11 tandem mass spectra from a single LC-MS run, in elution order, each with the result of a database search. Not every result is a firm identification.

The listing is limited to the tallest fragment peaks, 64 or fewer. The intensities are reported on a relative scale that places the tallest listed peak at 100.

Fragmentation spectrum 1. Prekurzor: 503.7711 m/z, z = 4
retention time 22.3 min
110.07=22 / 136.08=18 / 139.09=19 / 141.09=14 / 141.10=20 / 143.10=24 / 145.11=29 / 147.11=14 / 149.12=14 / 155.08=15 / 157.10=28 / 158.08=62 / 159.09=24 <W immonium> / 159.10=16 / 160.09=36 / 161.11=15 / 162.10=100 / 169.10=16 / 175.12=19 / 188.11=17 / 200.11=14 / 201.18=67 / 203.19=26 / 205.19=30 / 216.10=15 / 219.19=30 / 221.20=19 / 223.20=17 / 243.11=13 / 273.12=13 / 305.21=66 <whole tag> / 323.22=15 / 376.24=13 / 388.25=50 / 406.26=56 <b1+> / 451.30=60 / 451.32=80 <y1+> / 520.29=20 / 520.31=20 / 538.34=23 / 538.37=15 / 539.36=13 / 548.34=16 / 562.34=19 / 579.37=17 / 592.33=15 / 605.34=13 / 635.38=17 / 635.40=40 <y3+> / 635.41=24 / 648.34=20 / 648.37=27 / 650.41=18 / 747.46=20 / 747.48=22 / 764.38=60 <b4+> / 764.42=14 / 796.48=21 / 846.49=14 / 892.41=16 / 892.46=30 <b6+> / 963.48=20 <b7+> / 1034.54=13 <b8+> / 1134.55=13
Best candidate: (+304.21)-TWGDAGAAAGGGTPSK(+304.21) (prob. 0.90)

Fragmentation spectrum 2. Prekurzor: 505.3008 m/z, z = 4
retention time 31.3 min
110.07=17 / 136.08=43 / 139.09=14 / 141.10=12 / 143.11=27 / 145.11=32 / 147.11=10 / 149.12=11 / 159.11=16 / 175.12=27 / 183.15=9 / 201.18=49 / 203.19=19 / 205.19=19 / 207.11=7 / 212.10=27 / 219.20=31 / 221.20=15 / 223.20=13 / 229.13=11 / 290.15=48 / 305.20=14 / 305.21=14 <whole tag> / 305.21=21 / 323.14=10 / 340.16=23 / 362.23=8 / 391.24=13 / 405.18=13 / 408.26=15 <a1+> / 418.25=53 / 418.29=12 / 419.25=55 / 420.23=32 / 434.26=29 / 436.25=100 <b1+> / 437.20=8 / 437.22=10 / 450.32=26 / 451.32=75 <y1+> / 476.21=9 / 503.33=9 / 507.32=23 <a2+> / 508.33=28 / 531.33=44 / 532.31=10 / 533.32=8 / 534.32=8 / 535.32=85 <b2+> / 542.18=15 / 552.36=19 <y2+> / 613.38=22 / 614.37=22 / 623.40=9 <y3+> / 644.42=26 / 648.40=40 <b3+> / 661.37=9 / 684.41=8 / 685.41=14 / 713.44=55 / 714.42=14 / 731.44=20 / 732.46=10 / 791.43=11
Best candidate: (+304.21)-MVIPNQPPLTATK(+304.21) (prob. 0.99)

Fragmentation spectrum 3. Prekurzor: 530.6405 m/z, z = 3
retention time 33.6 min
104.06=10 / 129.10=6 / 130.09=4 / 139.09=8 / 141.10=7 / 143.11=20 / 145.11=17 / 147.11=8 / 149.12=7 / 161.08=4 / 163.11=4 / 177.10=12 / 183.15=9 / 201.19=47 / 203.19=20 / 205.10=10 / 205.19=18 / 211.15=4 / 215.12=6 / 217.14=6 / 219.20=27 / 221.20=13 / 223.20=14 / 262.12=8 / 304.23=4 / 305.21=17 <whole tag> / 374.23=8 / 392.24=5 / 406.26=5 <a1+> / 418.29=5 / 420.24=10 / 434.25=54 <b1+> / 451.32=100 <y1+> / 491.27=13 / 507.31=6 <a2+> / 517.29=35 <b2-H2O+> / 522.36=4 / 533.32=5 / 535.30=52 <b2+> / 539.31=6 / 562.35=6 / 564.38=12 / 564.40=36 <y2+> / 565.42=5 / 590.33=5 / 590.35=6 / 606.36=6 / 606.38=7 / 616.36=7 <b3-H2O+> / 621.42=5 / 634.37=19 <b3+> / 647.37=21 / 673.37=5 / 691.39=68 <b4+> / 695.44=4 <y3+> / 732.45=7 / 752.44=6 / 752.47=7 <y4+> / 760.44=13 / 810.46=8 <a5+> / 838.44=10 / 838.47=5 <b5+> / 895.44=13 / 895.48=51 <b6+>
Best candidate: (+304.21)-ETVGFGMLK(+304.21) (prob. 0.99)

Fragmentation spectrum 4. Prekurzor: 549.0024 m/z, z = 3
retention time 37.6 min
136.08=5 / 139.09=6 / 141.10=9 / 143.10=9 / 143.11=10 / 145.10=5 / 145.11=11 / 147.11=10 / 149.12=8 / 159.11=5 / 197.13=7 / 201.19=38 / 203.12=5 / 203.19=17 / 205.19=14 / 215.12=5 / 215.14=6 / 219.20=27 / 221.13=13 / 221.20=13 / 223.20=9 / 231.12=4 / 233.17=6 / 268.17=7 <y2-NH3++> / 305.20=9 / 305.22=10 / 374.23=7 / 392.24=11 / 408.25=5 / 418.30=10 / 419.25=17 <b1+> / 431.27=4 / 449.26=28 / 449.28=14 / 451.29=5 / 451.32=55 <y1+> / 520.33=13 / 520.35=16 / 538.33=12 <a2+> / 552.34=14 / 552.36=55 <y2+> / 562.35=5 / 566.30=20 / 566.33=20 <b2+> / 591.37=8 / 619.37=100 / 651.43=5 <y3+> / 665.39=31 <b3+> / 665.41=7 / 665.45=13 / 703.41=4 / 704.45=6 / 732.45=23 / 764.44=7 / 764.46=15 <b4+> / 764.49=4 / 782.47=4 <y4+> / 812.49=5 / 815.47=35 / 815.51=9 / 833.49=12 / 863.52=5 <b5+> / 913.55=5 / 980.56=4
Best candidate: (+304.21)-NFVVVMVTK(+304.21) (prob. 0.99)

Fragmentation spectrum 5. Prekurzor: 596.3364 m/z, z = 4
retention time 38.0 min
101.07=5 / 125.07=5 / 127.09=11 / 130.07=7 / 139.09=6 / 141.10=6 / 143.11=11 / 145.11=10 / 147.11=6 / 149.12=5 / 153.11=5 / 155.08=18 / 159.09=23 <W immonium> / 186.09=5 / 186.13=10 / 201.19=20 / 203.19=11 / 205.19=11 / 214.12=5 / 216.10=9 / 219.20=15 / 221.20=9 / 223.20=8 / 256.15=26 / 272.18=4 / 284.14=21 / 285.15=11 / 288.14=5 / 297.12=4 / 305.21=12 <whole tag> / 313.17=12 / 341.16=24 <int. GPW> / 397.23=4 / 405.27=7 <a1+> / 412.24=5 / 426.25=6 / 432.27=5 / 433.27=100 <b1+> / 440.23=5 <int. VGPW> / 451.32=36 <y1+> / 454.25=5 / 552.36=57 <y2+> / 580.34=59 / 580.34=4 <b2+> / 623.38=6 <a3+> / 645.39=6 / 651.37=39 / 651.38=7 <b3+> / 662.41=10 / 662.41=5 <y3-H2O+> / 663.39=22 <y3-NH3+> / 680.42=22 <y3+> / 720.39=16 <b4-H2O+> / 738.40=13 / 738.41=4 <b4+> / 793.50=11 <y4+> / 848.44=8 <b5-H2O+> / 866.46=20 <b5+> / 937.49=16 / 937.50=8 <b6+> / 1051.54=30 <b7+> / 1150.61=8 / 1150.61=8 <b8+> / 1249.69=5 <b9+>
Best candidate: (+304.21)-QFASQANVVGPWIQTK(+304.21) (prob. 0.99)

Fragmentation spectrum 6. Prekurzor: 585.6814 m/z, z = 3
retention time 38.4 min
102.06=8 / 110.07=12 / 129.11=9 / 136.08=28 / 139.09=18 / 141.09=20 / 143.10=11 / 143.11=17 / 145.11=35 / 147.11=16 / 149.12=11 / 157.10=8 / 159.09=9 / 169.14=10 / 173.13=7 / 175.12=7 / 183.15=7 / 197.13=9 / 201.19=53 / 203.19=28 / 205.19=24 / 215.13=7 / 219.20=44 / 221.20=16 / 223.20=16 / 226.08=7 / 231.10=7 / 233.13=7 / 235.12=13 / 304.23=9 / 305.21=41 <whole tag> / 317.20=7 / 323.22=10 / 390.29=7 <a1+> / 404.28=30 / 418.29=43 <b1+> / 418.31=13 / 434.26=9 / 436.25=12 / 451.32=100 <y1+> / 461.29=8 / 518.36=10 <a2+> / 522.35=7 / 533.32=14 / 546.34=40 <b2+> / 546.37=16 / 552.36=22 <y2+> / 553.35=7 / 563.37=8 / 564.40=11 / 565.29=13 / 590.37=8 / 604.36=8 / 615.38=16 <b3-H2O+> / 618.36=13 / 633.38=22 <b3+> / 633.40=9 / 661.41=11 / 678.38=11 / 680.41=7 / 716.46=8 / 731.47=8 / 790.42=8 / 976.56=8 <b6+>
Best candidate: (+304.21)-LQSLTENLTK(+304.21) (prob. 0.98)

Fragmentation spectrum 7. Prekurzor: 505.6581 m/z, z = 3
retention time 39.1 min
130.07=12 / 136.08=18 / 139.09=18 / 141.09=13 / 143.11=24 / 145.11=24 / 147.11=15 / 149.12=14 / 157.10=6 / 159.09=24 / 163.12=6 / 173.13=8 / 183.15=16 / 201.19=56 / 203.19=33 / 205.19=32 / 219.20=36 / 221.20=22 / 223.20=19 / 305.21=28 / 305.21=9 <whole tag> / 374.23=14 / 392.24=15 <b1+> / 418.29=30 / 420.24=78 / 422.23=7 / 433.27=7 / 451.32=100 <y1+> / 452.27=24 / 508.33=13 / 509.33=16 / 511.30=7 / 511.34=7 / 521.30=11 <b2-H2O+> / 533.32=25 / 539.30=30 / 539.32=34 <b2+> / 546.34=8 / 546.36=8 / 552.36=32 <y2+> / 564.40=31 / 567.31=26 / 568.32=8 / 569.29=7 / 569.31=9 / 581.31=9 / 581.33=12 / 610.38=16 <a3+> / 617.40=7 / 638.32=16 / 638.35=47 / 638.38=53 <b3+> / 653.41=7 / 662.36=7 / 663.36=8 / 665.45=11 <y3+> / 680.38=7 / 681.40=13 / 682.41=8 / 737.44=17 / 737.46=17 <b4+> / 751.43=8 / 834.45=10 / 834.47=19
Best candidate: (+304.21)-SFVVILTK(+304.21) (prob. 0.99)

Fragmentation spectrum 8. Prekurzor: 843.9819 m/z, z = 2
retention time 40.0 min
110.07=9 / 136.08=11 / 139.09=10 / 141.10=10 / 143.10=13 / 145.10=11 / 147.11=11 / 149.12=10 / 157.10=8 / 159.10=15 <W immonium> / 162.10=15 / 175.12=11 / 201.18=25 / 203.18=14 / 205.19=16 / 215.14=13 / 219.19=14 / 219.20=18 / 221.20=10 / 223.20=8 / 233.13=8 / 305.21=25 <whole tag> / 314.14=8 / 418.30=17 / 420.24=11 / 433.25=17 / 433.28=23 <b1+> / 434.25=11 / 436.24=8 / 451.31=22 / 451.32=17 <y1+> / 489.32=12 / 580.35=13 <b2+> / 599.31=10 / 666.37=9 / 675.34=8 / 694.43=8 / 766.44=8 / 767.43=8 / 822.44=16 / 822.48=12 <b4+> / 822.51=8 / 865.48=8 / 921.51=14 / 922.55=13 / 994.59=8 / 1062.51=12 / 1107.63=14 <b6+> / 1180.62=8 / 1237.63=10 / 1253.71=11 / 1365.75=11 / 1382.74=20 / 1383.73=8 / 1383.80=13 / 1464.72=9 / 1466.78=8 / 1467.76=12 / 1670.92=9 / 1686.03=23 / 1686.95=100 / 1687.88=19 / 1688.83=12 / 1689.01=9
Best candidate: (+304.21)-QFLEVWEK(+304.21) (prob. 0.90)

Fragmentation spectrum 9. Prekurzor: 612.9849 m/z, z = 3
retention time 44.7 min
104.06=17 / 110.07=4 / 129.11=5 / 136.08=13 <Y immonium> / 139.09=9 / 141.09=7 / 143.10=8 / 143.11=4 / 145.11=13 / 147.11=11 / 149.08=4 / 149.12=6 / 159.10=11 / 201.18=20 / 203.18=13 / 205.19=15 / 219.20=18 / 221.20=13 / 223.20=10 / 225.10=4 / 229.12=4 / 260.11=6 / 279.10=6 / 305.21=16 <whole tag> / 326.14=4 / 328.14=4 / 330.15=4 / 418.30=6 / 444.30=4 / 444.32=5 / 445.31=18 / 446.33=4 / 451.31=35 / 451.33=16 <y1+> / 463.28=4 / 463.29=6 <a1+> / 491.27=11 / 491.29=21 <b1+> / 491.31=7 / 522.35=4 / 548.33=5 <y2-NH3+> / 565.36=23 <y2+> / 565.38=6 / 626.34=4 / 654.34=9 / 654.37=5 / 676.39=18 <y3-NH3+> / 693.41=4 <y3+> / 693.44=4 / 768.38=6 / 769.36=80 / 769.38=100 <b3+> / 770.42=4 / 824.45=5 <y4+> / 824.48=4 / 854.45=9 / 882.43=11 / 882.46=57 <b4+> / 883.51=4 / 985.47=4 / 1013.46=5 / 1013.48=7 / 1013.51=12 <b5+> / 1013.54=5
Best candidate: (+304.21)-WYDLMMQNK(+304.21) (prob. 0.99)

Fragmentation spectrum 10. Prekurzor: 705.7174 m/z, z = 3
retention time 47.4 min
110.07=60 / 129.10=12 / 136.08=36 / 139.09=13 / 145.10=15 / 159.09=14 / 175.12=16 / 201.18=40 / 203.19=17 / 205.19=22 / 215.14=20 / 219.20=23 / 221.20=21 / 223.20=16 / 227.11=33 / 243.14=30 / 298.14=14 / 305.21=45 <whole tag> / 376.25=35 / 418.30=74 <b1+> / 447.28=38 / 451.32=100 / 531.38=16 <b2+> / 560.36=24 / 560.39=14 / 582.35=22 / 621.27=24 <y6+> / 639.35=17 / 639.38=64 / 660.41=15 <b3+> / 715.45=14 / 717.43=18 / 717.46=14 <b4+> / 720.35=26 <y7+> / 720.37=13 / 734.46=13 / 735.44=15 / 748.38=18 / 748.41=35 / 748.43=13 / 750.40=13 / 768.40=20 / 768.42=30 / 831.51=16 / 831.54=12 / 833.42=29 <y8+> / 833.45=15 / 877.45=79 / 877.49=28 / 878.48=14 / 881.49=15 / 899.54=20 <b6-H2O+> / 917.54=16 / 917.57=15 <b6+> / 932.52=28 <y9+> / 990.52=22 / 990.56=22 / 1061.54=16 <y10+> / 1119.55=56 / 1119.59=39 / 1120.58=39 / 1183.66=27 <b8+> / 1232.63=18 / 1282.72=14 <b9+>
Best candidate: (+304.21)-LIEGLSHEVIVSAAC(+57.02)GR (prob. 0.99)

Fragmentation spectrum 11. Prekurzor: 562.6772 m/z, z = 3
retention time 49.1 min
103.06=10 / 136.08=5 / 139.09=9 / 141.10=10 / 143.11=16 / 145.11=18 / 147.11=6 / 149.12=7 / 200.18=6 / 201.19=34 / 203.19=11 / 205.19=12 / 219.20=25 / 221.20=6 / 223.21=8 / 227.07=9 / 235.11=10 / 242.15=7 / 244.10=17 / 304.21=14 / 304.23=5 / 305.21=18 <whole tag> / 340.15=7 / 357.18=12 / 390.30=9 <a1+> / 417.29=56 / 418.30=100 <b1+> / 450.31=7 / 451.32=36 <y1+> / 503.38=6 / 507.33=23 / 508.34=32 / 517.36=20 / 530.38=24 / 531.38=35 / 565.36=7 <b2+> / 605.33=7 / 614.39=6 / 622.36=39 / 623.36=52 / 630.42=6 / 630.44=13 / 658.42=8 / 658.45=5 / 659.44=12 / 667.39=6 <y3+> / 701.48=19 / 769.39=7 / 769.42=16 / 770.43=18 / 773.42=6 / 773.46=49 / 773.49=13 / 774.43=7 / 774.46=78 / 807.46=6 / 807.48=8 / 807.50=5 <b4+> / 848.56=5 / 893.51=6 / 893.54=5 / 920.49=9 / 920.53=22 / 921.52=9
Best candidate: (+304.21)-LFLEIVSEK(+304.21) (prob. 0.65)

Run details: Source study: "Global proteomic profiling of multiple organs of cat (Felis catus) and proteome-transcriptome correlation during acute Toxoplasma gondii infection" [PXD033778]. The sample was sourced from Felis catus. Sample details: time: 7 days post-infection. Digestion of the proteins employed trypsin. Acquisition was done on TripleTOF 5600.